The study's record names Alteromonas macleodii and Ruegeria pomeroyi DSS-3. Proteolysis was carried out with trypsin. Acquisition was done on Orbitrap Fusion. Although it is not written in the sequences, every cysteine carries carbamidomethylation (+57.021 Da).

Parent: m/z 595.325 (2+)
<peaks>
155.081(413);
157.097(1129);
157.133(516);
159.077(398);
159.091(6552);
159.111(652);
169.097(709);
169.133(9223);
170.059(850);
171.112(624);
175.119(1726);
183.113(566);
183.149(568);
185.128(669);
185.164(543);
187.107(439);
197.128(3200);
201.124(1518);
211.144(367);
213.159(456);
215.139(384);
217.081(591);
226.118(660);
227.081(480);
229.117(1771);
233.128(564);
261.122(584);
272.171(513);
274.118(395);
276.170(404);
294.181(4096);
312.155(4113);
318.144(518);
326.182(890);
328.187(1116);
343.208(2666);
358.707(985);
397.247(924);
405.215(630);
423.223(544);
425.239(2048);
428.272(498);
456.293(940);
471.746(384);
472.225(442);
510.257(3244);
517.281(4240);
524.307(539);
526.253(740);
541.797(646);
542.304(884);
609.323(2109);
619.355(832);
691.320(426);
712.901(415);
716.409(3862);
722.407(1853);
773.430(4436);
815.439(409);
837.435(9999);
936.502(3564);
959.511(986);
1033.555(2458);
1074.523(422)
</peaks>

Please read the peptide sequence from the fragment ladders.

The precursor's neutral mass is 1188.635 Da, given m/z 595.325 and charge 2+.

Reading from the C-terminal end, the y series starts at water plus a proton (19.018):
y2 294.181: +275.163 = a gap, perhaps F + K
y3 423.223: +129.042 = E
y4 510.257: +87.034 = S
y5 609.323: +99.066 = V
y6 722.407: +113.084 = L/I
y7 837.435: +115.028 = D
y8 936.502: +99.067 = V
y9 1033.555: +97.053 = P
From the last y ion up to MH+: 156.09 = a gap, perhaps R, or G + V

Putting the steps together: [gap 156.09]PVDLVSE[gap 275.163]. This is not a full sequence. L = Leu or Ile.

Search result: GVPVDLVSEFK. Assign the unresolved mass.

156.09 = GV (calculated 156.090)
275.163 = FK (calculated 275.163)
Total: 1188.639 Da calculated, 1188.635 Da from the precursor.

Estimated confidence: 0.99
Matched peaks: 157.10 is b2, 276.17 is y2-H2O, 294.18 is y2, 312.16 is PVD internal, 328.19 is VDL internal, 405.22 is y3-H2O, 423.22 is y3, 425.24 is PVDL internal, 510.26 is y4, 517.28 is y9++, 524.31 is PVDLV internal, 609.32 is y5, 722.41 is y6, 837.44 is y7, 936.50 is y8, 1033.56 is y9